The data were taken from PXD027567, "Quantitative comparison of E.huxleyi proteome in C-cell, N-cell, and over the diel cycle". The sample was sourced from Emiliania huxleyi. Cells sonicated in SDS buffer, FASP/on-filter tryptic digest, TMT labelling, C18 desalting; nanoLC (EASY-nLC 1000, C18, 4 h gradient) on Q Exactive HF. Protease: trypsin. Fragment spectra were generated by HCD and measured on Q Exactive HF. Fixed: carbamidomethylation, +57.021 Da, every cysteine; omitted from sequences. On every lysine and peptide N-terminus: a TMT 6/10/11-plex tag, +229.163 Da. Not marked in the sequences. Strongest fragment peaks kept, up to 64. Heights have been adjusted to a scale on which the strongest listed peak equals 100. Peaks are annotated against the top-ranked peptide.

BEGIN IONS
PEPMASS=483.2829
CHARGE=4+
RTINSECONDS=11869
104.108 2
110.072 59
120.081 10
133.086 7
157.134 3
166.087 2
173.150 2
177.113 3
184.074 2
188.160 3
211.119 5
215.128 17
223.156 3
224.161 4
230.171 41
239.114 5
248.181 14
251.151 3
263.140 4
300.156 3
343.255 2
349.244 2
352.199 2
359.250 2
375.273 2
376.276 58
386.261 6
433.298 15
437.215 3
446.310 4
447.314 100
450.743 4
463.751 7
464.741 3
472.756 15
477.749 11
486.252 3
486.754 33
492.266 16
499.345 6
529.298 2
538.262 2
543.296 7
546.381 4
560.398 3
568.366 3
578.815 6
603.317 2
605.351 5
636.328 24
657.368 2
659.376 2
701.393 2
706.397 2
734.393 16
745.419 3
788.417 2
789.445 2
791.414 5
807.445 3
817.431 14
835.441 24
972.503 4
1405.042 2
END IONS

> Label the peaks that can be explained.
[(376.276, "y1"), (447.314, "y2"), (224.161, "y2 2+"), (560.398, "y3"), (492.266, "b2"), (605.351, "b3"), (734.393, "b4"), (835.441, "b5"), (972.503, "b6"), (486.754, "b6 2+"), (543.296, "b7 2+"), (578.815, "b8 2+"), (636.328, "b9 2+"), (359.250, "y1-NH3"), (817.431, "b5-H2O"), (477.749, "b6-H2O 2+"), (349.244, "a1"), (706.397, "a4"), (807.445, "a5"), (211.119, "int TH-CO"), (223.156, "int HI-CO"), (239.114, "int TH"), (251.151, "int HI"), (300.156, "int IAD"), (352.199, "int THI"), (437.215, "int HIAD"), (110.072, "imm. H"), (120.081, "imm. F"), (230.171, "whole tag")]

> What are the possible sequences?
FDLETHIADVIAK, near certain